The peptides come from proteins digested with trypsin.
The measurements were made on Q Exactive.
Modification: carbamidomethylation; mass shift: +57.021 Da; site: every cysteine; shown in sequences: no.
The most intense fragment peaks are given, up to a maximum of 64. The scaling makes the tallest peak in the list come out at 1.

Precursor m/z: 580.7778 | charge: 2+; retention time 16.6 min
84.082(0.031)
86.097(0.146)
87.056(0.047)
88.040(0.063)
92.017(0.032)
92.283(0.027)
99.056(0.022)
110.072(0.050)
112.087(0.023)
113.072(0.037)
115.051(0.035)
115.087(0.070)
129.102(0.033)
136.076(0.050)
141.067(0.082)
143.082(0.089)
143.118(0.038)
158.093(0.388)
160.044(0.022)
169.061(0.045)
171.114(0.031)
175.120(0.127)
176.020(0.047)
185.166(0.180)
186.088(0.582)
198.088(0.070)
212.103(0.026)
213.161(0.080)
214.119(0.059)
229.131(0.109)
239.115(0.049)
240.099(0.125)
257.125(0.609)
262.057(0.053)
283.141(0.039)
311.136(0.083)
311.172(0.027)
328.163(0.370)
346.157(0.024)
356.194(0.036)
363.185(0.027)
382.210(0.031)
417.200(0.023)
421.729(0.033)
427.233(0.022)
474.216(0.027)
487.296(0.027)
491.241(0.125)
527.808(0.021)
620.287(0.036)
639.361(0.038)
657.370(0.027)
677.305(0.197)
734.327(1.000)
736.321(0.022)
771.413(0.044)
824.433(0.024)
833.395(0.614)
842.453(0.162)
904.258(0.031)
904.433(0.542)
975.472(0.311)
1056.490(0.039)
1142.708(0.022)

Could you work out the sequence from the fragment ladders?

The 2+ precursor ion, m/z 580.7778, has neutral mass 1159.541 Da.

y ladder, starting at 19.018 for water plus a proton, read from the C-terminus:
y1 175.120: +156.102 = R
y3 363.185: +188.065 = a gap that may be G + M, or S + T (this step gives no order)
y4 491.241: +128.056 = Q
y5 620.287: +129.046 = E
y6 677.305: +57.018 = G
y7 734.327: +57.022 = G
y8 833.395: +99.068 = V
y9 904.433: +71.038 = A
y10 975.472: +71.039 = A
Intact peptide (MH+) less the final y ion: 185.08 = a gap that may be A + N, or G + Q (this step gives no order)

b series, read from the N-terminus, beginning at a proton (1.007):
b2 186.088: +185.081 = a gap that may be A + N, or G + Q (this step gives no order)
b3 257.125: +71.037 = A
b4 328.163: +71.038 = A
b5 427.233: +99.070 = V

Combined: <gap 185.081>AAVGGEQ<gap 188.065>R. These steps give only the mass of each gap.

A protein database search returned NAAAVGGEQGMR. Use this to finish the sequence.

185.081 Da is NA, whose residues add up to 185.080.
188.065 Da is GM, whose residues add up to 188.062.
Total: 1159.540 Da calculated, 1159.541 Da from the precursor.

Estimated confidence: 99%
Peak labels: 87.056 [a(1)] | 112.087 [imm. R-NH3] | 115.051 [int GG] | 115.087 [int AA-CO] | 143.082 [int AA] | 143.118 [int AV-CO] | 158.093 [a(2)] | 169.061 [b(2)-NH3] | 171.114 [int AV] | 175.120 [y(1)] | 186.088 [b(2)] | 214.119 [int AAA] | 229.131 [a(3)] | 239.115 [b(3)-H2O] | 240.099 [b(3)-NH3] | 257.125 [b(3)] | 311.136 [b(4)-NH3] | 328.163 [b(4)] | 346.157 [y(3)-NH3] | 363.185 [y(3)] | 417.200 [y(8)++] | 427.233 [b(5)] | 474.216 [y(4)-NH3] | 491.241 [y(4)] | 620.287 [y(5)] | 677.305 [y(6)] | 734.327 [y(7)] | 833.395 [y(8)] | 904.433 [y(9)] | 975.472 [y(10)]